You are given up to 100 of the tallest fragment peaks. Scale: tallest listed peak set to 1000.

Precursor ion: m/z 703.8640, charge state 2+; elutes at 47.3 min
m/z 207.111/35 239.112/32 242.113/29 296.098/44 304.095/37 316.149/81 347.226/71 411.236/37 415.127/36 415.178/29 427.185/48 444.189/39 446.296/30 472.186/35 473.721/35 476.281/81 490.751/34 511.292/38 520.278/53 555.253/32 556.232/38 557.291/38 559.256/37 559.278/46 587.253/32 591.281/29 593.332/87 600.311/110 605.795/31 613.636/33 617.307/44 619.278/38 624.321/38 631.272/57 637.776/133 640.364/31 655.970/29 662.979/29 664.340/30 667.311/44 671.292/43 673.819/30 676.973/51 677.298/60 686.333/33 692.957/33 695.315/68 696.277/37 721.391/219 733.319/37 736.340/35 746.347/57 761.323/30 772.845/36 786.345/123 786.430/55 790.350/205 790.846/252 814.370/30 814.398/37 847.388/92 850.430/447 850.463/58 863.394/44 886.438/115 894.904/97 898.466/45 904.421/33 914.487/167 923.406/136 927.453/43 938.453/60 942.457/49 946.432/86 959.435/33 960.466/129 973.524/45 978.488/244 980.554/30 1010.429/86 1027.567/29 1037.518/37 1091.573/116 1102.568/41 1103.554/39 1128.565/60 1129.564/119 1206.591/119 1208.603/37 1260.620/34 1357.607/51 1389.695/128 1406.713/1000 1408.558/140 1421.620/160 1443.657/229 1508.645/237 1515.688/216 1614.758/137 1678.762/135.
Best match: SLDLQEQM[Oxidation]VSIK
Confidence: 99%
Modifications: oxidation on M8
Chemical formula: C59H103N15O22S
Explained intensity: 35%
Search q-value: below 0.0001
Neutral mass: 1405.713 Da
Matched peaks: b(3) at 316.149, y(3) at 347.226, y(4) at 446.296, b(5) at 557.291, y(5) at 593.332, b(6) at 686.333, y(6) at 721.391, y(7)-CH4SO at 786.430, b(7) at 814.398, y(7) at 850.430, y(8)-CH4SO at 914.487, y(8)-H2O at 960.466, y(8) at 978.488, y(9) at 1091.573, y(10) at 1206.591, b(11) at 1260.620, parent at 1406.713

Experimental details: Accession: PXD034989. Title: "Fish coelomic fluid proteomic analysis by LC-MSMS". Proteins were proteolysed with trypsin. The instrument was timsTOF Pro.